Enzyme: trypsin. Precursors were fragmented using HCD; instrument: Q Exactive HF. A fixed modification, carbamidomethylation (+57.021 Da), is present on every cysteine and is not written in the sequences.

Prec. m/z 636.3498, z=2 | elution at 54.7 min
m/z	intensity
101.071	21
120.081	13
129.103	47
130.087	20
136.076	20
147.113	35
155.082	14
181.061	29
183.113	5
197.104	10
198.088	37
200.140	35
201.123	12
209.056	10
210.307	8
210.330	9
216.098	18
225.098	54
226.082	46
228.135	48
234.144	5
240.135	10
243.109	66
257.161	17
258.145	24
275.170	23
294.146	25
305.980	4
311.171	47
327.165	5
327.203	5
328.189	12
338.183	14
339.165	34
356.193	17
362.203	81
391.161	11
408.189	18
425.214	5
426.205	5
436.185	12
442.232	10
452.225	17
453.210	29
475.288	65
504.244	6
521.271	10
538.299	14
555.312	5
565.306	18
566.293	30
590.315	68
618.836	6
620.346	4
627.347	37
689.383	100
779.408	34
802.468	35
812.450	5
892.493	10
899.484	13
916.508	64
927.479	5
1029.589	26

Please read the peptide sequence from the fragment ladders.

The 2+ precursor at m/z 636.3498 corresponds to a neutral mass of 1270.685 Da.

Here is the y series, read from the C-terminus and starting from water plus a proton (19.018):
y1 147.113: +128.095 = K
y2 275.170: +128.057 = Q
y3 362.203: +87.033 = S
y4 475.288: +113.085 = L/I
y5 590.315: +115.027 = D
y6 689.383: +99.068 = V
y7 802.468: +113.085 = L/I
y8 916.508: +114.040 = N
y9 1029.589: +113.081 = L/I
From the end of the y ladder to the whole peptide (MH+): 242.10 = possibly N + Q

b ladder, read from the N-terminal end, beginning with a proton (1.007):
b2 243.109: +242.102 = possibly N + Q
b3 356.193: +113.084 = L/I

Result: <gap 242.102>LNLVDLSQK, incomplete where a mass is shown. Mass does not tell L from I, so L stands for either.

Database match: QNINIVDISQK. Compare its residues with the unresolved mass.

Gap 242.102 -> QN (242.102)
Total: 1270.688 Da calculated, 1270.685 Da from the precursor.

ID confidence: 99%
Matched peaks: y1 at 147.113, y2 at 275.170, y3 at 362.203, y4 at 475.288, y5 at 590.315, y6 at 689.383, y7 at 802.468, y8 at 916.508, y9 at 1029.589, b2 at 243.109, b3 at 356.193, y1-H2O at 129.103, y1-NH3 at 130.087, y2-H2O at 257.161, y2-NH3 at 258.145, y8-NH3 at 899.484, b2-H2O at 225.098, b2-NH3 at 226.082, b3-H2O at 338.183, b3-NH3 at 339.165, b4-H2O at 452.225, b4-NH3 at 453.210, b5-H2O at 565.306, b5-NH3 at 566.293, b7-H2O at 779.408, b8-H2O at 892.493, a1 at 101.071, p-H2O^2+ at 627.347, internal IS-H2O at 183.113, internal SQ-H2O at 198.088, internal NI-CO at 200.140, internal IS at 201.123, internal SQ at 216.098, internal NI at 228.135, internal NIV at 327.203, internal IVD at 328.189, internal NIVD at 442.232